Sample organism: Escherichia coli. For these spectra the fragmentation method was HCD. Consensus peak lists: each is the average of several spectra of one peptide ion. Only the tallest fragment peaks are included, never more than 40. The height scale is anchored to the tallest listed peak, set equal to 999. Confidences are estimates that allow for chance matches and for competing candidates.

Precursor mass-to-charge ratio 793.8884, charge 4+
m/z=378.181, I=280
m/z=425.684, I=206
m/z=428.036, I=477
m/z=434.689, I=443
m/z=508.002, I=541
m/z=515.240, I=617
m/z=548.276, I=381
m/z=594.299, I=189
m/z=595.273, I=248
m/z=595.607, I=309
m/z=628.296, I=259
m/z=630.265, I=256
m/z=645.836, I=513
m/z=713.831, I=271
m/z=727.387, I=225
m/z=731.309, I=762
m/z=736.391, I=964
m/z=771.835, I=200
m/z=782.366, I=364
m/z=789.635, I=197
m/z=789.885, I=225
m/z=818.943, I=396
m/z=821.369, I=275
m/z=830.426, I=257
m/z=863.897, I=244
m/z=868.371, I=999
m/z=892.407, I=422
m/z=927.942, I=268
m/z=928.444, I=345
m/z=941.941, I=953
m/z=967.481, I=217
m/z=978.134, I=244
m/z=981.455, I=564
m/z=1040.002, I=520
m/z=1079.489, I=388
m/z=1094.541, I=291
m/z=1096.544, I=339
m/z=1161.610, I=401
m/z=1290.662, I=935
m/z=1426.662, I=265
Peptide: GAISGAHHVHQMAEHYGVPVILHTDHC(+57.02)AK
Conf.: 0.99
Molecular formula: C138H210N44O39S2 | Calculated monoisotopic mass: 3171.5243 Da | Cleavages seen: 16 of 28 | Residues whose order the peaks leave open: G1-H7, H8-V9, M12-E14, P19-V20, C27-K29
Peak annotations: y_3 at 378.181, y_4 at 515.240, y_5 at 630.265, y_6 at 731.309, y_7 at 868.371, y_7^2 at 434.689, y_8 at 981.455, y_9 at 1094.541, y_11 at 1290.662, y_11^2 at 645.836, b_7 at 594.299, b_9 at 830.426, b_10 at 967.481, b_11^2 at 548.276, b_14 at 1426.662, b_14^2 at 713.831, b_15^2 at 782.366, b_16^2 at 863.897, b_17^2 at 892.407, b_17^3 at 595.273, b_18^2 at 941.941, b_18^3 at 628.296, b_20^2 at 1040.002, b_21^2 at 1096.544, y_7-18^2 at 425.684, precursor-17^4 at 789.635, b_17^3+i at 595.607, precursor-17^4+i at 789.885